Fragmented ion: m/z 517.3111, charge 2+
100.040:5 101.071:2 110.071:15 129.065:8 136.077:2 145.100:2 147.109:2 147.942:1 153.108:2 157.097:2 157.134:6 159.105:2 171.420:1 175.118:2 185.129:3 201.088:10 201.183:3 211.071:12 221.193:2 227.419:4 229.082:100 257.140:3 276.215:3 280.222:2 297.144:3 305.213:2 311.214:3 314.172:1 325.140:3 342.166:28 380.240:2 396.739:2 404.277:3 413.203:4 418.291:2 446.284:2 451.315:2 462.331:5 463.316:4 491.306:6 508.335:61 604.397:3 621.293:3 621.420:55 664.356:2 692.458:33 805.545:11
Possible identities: {"(ac)-ADVVVGK(itraq8)": "fairly confident, 85%"}
Formula: C39[13C]7H80N11[15N]O14
Calculated monoisotopic mass: 1032.6122 Da
Precursor error: -4.4 ppm
Explained intensity: 48%
Bond coverage: 3 of 6
From protein: Chromatin accessibility complex protein 1 (CHRAC1, A0A452EZ61)
Location: 2-8
Organism: Capra hircus
Measured neutral mass: 1032.608 Da
Marked peaks:
451.315 → y1
508.335 → y2
805.545 → y5
229.082 → b2
491.306 → y2-NH3
211.071 → b2-H2O
201.088 → a2
157.097 → internal VG
314.172 → internal DVV
305.213 → tag ion

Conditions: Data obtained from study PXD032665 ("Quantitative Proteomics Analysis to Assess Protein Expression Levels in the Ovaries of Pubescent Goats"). Sampled organism(s): Capra hircus. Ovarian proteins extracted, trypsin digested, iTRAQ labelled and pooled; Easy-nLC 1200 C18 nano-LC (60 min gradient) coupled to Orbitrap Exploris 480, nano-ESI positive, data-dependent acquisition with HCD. The sample: strain: Anhui white goat; material: ovary; itraq mix: prepubertal and pubertal ovaries. Digestion protease: trypsin.